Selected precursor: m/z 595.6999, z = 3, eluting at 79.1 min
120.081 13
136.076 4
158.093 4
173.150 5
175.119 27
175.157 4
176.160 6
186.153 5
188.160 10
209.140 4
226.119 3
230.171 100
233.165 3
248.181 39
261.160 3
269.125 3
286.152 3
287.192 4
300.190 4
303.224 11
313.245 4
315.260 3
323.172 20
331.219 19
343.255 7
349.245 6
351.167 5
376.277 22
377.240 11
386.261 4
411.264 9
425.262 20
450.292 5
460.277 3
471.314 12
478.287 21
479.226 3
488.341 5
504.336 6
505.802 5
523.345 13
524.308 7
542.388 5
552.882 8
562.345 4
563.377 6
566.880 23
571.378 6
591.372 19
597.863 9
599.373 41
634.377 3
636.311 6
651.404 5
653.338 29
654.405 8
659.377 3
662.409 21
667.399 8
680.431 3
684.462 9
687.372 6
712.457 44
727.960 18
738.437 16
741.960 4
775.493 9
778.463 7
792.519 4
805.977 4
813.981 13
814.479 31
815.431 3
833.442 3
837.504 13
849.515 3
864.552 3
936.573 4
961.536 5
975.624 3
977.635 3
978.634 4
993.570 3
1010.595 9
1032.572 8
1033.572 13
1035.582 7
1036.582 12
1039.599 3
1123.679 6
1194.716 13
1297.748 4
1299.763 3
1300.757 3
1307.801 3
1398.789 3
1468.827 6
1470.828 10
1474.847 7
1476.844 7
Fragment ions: 376.277 [y1 +K[+229.1629]]; 523.345 [y2 +F]; 651.404 [y3 +Q]; 738.437 [y4 +S]; 837.504 [y5 +V]; 936.573 [y6 +V]; 343.255 [b1 +[+229.1629]-I]; 471.314 [b2 +Q]; 599.373 [b3 +Q]; 712.457 [b4 +I]; 849.515 [b5 +H]; 425.262 [b5^2]; 634.377 [y3-17]; 460.277 [y6-17^2]; 1297.748 [y9-17]; 315.260 [a1]; 571.378 [a3]; 684.462 [a4]; 120.081 [imm. F]; 230.171 [intact tag]
Hits:
1) [+229.1629]-IQQIHVVSQFK[+229.1629]	0.99
Formula: C77[13C]8H139N19[15N]2O20
Matched intensity: 34%
Neutral mass: 1784.078 Da
Order not shown by the fragments: none

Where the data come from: In terms of species, the sample is from Mus musculus. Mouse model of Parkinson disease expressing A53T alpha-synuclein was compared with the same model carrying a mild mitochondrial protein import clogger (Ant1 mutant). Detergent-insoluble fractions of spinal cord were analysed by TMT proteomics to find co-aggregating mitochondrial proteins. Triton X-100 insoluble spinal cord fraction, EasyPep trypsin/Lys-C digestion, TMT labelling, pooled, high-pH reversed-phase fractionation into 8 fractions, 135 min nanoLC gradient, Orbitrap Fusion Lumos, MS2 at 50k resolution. Enzyme used for proteolysis: trypsin. For these measurements the instrument was Orbitrap Fusion Lumos.